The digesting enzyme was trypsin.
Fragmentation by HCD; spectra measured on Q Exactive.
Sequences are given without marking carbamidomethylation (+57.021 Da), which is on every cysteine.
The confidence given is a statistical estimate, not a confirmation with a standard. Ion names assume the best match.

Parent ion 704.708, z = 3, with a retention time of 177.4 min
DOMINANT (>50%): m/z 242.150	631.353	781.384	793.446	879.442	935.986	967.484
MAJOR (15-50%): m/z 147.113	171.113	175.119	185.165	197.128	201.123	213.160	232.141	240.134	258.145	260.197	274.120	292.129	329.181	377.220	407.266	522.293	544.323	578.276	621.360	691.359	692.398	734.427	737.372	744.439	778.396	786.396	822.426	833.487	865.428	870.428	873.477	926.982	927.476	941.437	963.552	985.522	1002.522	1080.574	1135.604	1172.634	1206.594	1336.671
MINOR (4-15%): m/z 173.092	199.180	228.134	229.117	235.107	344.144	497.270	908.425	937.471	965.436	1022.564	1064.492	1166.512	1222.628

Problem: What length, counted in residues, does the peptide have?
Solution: Number of residues: 21.

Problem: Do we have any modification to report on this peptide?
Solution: Nope.

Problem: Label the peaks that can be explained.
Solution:
y_1+ 147.11
internal-AV 171.11
internal-TA 173.09
internal-VI-CO 185.17
internal-VI 213.16
internal-IN 228.13
b_3+ 242.15
y_2+ 260.20
y_3+ 407.27
y_4+ 522.29
y_5+ 621.36
y_6+ 692.40
y_14++ 737.37
y_7+ 793.45
y_16++ 822.43
y_17++ 879.44
y_18-NH3++ 927.48
y_18++ 935.99
y_9+ 963.55
y_19++ 985.52
y_11+ 1135.60
b_13+ 1206.59
y_12+ 1222.63
y_13+ 1336.67

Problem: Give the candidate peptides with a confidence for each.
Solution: AAVINGLHNSGDGLTAVDFLK
Estimated probability: 99%
Not ruled out: none close

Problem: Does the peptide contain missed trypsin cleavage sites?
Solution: There are none.

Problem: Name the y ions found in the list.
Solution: y1, y2, y3, y4, y5, y6, y7, y9, y11, y12, y13, y14, y16, y17, y18 and y19.

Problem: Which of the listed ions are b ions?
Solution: b3 and b13.